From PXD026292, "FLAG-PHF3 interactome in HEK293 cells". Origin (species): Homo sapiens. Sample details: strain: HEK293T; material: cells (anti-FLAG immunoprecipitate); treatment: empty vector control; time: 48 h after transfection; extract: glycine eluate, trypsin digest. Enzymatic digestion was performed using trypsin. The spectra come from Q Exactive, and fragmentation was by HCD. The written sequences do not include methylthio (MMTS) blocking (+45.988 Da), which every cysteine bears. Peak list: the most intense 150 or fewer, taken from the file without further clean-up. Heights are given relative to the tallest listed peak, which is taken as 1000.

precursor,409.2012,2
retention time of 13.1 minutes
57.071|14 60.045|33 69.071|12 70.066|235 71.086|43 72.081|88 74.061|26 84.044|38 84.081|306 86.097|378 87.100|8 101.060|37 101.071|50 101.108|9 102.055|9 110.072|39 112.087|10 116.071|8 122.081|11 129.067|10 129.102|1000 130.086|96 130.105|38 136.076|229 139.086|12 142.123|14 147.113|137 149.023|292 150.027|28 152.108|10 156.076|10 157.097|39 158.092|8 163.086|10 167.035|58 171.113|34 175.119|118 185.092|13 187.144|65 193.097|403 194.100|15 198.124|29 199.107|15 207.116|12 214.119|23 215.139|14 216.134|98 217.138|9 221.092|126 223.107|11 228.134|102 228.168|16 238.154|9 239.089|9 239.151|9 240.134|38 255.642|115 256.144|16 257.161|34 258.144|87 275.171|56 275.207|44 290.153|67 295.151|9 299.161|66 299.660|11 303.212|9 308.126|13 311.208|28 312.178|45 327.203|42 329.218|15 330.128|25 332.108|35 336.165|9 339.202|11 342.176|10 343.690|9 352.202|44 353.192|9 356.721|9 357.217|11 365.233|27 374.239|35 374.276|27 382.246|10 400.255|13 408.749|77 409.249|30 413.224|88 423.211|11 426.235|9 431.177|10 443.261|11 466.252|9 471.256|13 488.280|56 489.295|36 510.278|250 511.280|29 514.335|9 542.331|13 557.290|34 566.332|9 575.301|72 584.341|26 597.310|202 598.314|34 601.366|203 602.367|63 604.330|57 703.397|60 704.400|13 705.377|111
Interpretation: GYSPTHR
ID confidence: near certain, 98%
Modifications: none
Monoisotopic mass: 816.3879 Da
Error: -0.0 ppm
Backbone bonds with an ion: 5 of 6
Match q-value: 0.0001
Source protein: Filaggrin (FLG, P20930)
Protein positions: 163-169
Precursor neutral mass: 816.388 Da
Order not fixed by the main ion series: G1-Y2
Assigned peaks:
60.05  Imm-S
70.07  Imm-P
74.06  Imm-T
110.07  Imm-H
112.09  Imm-R-NH3
136.08  Imm-Y
158.09  y(1)-NH3
175.12  y(1)
193.10  a(2)
194.10  a(2) iso1
221.09  b(2)
255.64  y(4)^2
256.14  y(4)^2 iso1
290.15  y(5)-H2O^2
295.15  y(2)-NH3
299.16  y(5)^2
299.66  y(5)^2 iso1
308.13  b(3)
312.18  y(2)
336.17  int. PTH
413.22  y(3)
510.28  y(4)
511.28  y(4) iso1
597.31  y(5)
598.31  y(5) iso1